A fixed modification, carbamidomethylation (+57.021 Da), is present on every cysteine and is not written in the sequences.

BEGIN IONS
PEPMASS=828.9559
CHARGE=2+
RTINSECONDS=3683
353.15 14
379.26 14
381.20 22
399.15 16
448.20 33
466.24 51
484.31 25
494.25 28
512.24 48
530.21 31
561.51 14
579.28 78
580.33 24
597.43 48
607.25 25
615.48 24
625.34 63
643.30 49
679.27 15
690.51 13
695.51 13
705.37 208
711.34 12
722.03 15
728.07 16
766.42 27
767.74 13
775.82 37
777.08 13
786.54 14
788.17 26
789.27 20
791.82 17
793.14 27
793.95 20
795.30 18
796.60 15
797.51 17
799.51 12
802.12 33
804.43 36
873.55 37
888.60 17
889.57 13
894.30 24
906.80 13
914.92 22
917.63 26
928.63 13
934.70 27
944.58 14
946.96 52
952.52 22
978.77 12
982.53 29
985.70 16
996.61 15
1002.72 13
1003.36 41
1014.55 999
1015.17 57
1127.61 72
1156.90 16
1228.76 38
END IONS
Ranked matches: {"(+27.99)-ISSLTLPIVPSSEASK": 0.25, "IS(+27.99)SLTLPIVPSSEASK": 0.05, "ISS(+27.99)LTLPIVPSSEASK": 0.05}
Marked peaks under the best match: 705.37 is y7, 804.43 is y8 +V, 917.63 is y9 +I, 1014.55 is y10 +P, 1127.61 is y11 +L, 1228.76 is y12 +T, 530.21 is b5, 643.30 is b6 +L, 952.52 is b9 +PIV, 512.24 is b5-H2O, 625.34 is b6-H2O, 934.70 is b9-H2O

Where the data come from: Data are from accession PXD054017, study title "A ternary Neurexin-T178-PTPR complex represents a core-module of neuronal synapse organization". Organisms in this study: Mus musculus and Rattus norvegicus. Experimental condition: material: brain membrane fraction; treatment: affinity purification with anti-GBRA1; method: Orbitrap Elite, CID top10. The digestion used trypsin. Fragments were measured at unit resolution, so match them within 0.5 m/z.